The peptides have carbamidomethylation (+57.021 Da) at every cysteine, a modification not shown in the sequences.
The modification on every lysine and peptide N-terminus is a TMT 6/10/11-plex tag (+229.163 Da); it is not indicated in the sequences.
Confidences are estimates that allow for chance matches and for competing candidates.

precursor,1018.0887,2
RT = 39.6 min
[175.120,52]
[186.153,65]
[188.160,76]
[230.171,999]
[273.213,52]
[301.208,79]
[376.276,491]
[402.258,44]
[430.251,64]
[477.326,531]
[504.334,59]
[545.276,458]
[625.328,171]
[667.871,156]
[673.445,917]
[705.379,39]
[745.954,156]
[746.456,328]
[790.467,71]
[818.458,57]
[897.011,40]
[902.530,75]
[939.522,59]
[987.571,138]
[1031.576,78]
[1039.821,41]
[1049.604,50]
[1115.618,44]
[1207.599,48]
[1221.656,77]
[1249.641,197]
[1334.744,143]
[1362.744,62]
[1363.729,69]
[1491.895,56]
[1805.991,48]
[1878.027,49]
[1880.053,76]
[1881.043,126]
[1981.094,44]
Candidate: AEDKEW(diox)IPVTK
Reliability: probable, 90%
Mods: dioxidation on W6
Molecular formula: C84[13C]12H154N17[15N]3O27
Calculated mass: 2034.1606 Da
Explained intensity: 76%
Bonds covered: 9 of 10
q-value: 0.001
From protein: Small ribosomal subunit protein uS5 (Rps2, P25444)
Interpreted peaks: 230.171: intact tag, 273.213: a1, 301.208: b1, 376.276: y1, 402.258: a2, 430.251: b2, 477.326: y2, 545.276: b3, 625.328: b6++, 673.445: y4, 705.379: internal-KEW(diox), 745.954: y8++, 818.458: internal-KEW(diox)I, 902.530: b4, 987.571: y6-NH3, 1031.576: b5, 1221.656: a6, 1249.641: b6, 1334.744: a7, 1362.744: b7

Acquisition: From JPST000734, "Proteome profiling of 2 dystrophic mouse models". Sample origin: Mus musculus. Experimental condition: strain: C57BL/6 background; material: tibialis anterior muscle; health: mixed: healthy and Duchenne muscular dystrophy models; time: 80 weeks of age; multiplexed genotypes: wild type, mdx, mdx52 (3 mice each); fraction: IEF fraction 62. Proteolysis: trypsin. Data were collected with HCD fragmentation on Q Exactive.